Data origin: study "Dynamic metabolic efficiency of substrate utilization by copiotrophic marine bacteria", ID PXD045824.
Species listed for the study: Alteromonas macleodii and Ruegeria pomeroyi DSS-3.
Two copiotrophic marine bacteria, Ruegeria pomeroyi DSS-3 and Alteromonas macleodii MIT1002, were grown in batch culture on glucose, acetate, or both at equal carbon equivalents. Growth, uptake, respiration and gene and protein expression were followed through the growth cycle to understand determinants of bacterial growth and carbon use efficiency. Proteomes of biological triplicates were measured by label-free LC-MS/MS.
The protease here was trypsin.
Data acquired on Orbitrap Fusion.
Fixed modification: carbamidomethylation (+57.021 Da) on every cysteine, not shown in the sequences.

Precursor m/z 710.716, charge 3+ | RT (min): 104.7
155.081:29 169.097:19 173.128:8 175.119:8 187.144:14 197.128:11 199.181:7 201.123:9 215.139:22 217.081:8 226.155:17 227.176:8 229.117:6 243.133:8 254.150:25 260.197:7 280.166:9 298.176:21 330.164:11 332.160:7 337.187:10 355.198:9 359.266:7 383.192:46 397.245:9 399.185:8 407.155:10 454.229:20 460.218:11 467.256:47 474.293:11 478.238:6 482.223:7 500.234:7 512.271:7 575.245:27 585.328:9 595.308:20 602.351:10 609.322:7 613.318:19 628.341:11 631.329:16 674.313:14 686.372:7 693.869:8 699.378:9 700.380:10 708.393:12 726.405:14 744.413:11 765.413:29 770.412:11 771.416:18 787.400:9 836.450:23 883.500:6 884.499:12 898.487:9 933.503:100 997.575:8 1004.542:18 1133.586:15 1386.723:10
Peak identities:
| m/z | ion |
|---|---|
| 260.197 | y2 |
| 359.266 | y3 |
| 474.293 | y4 |
| 602.351 | y5 |
| 765.413 | y6 |
| 836.450 | y7 |
| 933.503 | y8 |
| 467.256 | y8 2+ |
| 1004.542 | y9 |
| 1133.586 | y10 |
| 1386.723 | y13 |
| 693.869 | y13 2+ |
| 215.139 | b2 |
| 631.329 | b6 |
| 744.413 | b7 |
| 898.487 | b9 |
| 585.328 | y5-NH3 |
| 197.128 | b2-H2O |
| 298.176 | b3-H2O |
| 397.245 | b4-H2O |
| 613.318 | b6-H2O |
| 726.405 | b7-H2O |
| 187.144 | a2 |
| 155.081 | PG internal |
| 169.097 | AP internal |
| 173.128 | TV-CO internal |
| 201.123 | TV internal |
| 217.081 | SE internal |
| 229.117 | VE internal |
| 243.133 | EI internal |
| 254.150 | PGV internal |
| 330.164 | SEI internal |
| 332.160 | PAY internal |
| 383.192 | PGVE internal |
| 407.155 | YQD internal |
| 454.229 | PGVEA internal |
| 460.218 | PAYQ internal |
| 575.245 | PAYQD internal |
| 674.313 | PAYQDV internal |
Proposed peptide: ITTVSEIPGVEAPAYQDVLK
Assignment confidence: very strong
Elemental formula: C96H156N22O32
Calculated monoisotopic mass: 2129.1256 Da
Intensity explained: 74%
Backbone bonds with an ion: 13 of 19
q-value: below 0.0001
Protein: Outer membrane protein assembly factor BamA (bamA, Q5LSU6)
Observed mass: 2129.126 Da
Order taken from the database: I1-T2, T3-E6, P8-G9, L19-K20